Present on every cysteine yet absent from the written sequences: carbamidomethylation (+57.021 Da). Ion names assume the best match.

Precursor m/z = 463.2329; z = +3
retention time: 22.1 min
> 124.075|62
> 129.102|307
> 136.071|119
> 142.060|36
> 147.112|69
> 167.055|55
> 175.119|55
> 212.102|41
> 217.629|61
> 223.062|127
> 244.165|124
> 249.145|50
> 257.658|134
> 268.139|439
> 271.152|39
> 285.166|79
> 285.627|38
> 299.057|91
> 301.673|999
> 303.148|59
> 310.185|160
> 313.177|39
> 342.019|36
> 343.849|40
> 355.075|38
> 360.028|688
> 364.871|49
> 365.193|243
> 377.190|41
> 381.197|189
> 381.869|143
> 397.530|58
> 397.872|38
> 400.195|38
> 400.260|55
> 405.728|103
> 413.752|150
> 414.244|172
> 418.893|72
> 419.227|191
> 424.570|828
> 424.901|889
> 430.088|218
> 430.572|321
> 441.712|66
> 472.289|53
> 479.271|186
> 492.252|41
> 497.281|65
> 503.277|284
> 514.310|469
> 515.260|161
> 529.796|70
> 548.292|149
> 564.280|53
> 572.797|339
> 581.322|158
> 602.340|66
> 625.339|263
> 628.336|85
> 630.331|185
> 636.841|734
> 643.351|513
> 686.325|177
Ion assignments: 147.112 y1 +K; 244.165 y2 +P; 514.310 y4 +NR; 257.658 y4 2+; 643.351 y5 +E; 285.166 b2 +QR; 479.271 b4 +PP; 129.102 y1-H2O; 497.281 y4-NH3; 249.145 y4-NH3 2+; 625.339 y5-H2O; 313.177 y5-H2O 2+; 503.277 y9-H3PO4 2+; 581.322 y10-H3PO4 2+; 268.139 b2-NH3; 365.193 b3-NH3; 548.292 b5-H3PO4; 430.572 precursor-H3PO4 3+; 400.195 int(ENR)
Possible peptides:
#1 QRPPS(+79.97)VENRPK - 99%
Mods: phosphorylation on S5 | Molecular formula: C55H95N20O20P | Precursor error: -0.0 ppm | Intensity explained: 33% | Bond coverage: 6 of 10 | Protein: BAH and coiled-coil domain-containing protein 1 (BAHCC1, Q9P281)

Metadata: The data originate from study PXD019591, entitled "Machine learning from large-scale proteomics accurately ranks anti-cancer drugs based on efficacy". Sample source (organism): Homo sapiens. Sample details: material: cancer cell line. The enzyme used for digestion was trypsin. Acquisition was done on Q Exactive Plus.